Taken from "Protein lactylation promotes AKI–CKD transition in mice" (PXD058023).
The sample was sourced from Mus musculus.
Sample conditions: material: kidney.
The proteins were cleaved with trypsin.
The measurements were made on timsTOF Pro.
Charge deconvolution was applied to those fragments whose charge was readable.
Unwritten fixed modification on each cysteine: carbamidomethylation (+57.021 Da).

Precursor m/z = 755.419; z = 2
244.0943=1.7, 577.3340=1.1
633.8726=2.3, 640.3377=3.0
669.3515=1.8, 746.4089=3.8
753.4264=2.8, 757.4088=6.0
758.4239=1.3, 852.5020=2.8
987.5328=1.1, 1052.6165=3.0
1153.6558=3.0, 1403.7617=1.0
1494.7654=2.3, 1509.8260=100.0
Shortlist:
1) DQLTK[Lactyl]VLQEHVK, 75%
2) another sequence or form, 25%
Precursor neutral mass: 1508.823 Da
Marked peaks:
640.3377	y5+
753.4264	y6+
852.5020	y7+
1052.6165	y8+
1153.6558	y9+
577.3340	y9++
633.8726	y10++
244.0943	b2+
757.4088	b6+
746.4089	prec-H2O++
1509.8260	prec+